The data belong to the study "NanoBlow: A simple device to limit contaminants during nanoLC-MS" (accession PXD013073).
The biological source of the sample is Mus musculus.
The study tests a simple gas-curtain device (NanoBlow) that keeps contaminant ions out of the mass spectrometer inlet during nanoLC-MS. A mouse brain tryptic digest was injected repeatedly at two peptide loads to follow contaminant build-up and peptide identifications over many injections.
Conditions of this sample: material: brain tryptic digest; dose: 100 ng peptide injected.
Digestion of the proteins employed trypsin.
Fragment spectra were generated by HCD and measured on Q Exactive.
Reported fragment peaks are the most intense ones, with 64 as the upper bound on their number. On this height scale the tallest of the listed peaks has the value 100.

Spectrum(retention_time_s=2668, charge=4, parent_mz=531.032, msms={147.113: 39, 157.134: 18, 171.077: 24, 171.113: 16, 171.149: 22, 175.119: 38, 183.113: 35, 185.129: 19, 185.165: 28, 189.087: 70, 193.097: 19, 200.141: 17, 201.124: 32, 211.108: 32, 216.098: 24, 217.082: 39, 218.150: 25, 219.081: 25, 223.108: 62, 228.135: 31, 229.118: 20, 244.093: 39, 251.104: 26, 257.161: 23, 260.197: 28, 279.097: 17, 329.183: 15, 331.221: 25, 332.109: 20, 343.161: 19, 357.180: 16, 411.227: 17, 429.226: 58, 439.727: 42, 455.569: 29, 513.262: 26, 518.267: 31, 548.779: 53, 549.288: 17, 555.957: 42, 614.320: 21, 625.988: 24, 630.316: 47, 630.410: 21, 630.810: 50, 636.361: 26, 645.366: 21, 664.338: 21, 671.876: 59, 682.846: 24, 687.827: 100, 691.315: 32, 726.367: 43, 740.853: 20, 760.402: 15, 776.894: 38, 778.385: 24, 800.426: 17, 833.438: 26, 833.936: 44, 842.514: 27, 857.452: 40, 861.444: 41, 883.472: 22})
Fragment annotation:
y1 175.119
y5 645.366
y6 760.402
y7 857.452
y7^2+ 429.226
y11^2+ 614.320
y12^2+ 682.846
y12^3+ 455.569
y13^2+ 726.367
y14^2+ 776.894
y14^3+ 518.267
y15^2+ 833.438
y15^3+ 555.957
b2 228.135
b3 357.180
b2-NH3 211.108
a2 200.141
a3 329.183
NEV internal 343.161
AIEP internal 411.227
y15^2+ isotope 833.936
Suggested sequence: LNEVITSHGAIEPDKDNIR
Certainty: secure, 99%
Competing matches: -
Chemical formula: C90H149N27O32; Share of listed intensity explained: 31%; Backbone bonds with an ion: 11 of 18; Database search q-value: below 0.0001